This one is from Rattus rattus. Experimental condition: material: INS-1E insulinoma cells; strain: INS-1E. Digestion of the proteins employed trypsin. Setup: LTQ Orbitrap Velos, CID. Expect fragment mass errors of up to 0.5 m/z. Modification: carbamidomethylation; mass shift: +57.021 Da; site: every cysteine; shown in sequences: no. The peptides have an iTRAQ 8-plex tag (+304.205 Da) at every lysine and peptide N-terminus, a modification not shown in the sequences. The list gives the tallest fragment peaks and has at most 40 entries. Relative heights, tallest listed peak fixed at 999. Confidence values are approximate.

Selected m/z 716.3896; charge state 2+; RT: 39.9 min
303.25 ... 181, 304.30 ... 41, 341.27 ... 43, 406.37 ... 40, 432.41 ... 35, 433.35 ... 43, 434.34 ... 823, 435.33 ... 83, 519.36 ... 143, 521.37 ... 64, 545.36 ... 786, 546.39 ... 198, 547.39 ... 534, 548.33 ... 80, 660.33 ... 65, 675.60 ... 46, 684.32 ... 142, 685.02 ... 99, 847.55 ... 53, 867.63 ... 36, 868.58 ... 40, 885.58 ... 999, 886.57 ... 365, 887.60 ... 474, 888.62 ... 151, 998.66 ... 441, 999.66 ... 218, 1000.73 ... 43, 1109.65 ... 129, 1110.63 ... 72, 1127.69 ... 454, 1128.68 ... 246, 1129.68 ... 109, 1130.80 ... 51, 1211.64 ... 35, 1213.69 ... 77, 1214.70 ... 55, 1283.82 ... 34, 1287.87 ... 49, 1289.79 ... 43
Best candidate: ELPQDLEGAR, 99%
PTMs: only the fixed ones
Molecular formula: C54[13C]7H102N17[15N]O21
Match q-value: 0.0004
Protein match: Triple functional domain protein (Trio, F1M0Z1)
Residues: 245-254
Neutral mass: 1430.765 Da
Order not shown by the fragments: P3-Q4, G8-R10
Fragment matches: y3+ (303.25), y4+ (432.41), y5+ (545.36), y6+ (660.33), y8+ (885.58), y9+ (998.66), b1+ (434.34), b2+ (547.39), b5+ (887.60), b7+ (1129.68), y8-H2O+ (867.63), y8-NH3+ (868.58), a1+ (406.37), a2+ (519.36), b1+ 13C (435.33), y5+ 13C (546.39), b2+ 13C (548.33), y8+ 13C (886.57), b5+ 13C (888.62), y9+ 13C (999.66), b7+ 13C (1130.80)